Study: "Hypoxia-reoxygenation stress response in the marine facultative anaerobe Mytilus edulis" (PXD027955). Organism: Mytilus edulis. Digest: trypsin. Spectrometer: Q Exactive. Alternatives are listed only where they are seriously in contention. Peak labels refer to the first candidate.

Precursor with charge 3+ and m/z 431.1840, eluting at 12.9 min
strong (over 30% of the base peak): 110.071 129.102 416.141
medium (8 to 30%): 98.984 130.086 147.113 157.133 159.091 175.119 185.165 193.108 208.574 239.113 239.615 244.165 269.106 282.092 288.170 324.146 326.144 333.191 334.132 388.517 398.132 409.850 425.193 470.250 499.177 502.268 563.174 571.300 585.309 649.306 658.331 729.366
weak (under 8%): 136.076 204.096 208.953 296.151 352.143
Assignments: imm. H at 110.071, y1-H2O at 129.102, y1-NH3 at 130.086, y1 at 147.113, imm. W at 159.091, b3^2 at 208.574, internal TH at 239.113, b2 at 269.106, b4^2 at 282.092, internal HW-CO at 296.151, internal HW at 324.146, internal STH at 326.144, y2 at 333.191, b3-CH4SO at 352.143, b3-H2O at 398.132, prec-CH4SO^3 at 409.850, b3 at 416.141, internal THW at 425.193, y3 at 470.250, b4-CH4SO at 499.177, b4 at 563.174, y4 at 571.300, y5 at 658.331, y6 at 729.366
Candidate: HMM(+15.99)M(+15.99)ASTHWK [0.99]
Share of listed intensity explained: 72%; Cleavages seen: 8 of 9; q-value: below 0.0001; Residues whose order the peaks leave open: H1-M2